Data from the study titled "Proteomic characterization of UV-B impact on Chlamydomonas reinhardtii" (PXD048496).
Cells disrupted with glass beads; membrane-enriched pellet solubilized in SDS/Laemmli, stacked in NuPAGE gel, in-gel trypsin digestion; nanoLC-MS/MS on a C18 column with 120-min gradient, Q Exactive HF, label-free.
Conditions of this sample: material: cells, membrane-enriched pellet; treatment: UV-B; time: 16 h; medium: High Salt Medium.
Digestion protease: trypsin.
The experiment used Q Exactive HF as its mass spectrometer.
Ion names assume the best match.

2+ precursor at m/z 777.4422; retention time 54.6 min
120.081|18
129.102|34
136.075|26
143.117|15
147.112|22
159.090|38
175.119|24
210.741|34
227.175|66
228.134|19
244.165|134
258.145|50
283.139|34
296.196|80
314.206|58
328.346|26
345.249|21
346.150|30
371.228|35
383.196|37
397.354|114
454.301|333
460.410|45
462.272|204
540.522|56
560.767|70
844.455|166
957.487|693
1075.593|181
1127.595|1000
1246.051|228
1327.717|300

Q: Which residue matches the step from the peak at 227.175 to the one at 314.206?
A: Observed difference: 87.031. Matching residue: serine (S). Residue mass: 87.032.

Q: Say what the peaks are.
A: 129.10 (y1-H2O); 147.11 (y1); 227.18 (b2); 228.13 (int GIG); 244.17 (y2); 258.15 (int SLG); 296.20 (b3-H2O); 314.21 (b3); 371.23 (int ISLG); 454.30 (y4); 957.49 (y9); 1127.60 (y11); 1327.72 (y13)

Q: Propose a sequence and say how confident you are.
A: IISLGIGDTTEPLPK
P(correct): 99%

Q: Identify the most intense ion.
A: m/z 1127.595 is assigned as y11, that is, the last 11 residues (GIGDTTEPLPK), charge 1+.

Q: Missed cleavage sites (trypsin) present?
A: No.

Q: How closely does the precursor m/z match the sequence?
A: Taking 777.4429 as the calculated m/z, the error equals -0.9 ppm.

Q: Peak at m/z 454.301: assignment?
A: The identity of the m/z 454.301 peak is y4: the last 4 residues (PLPK), charge 1+.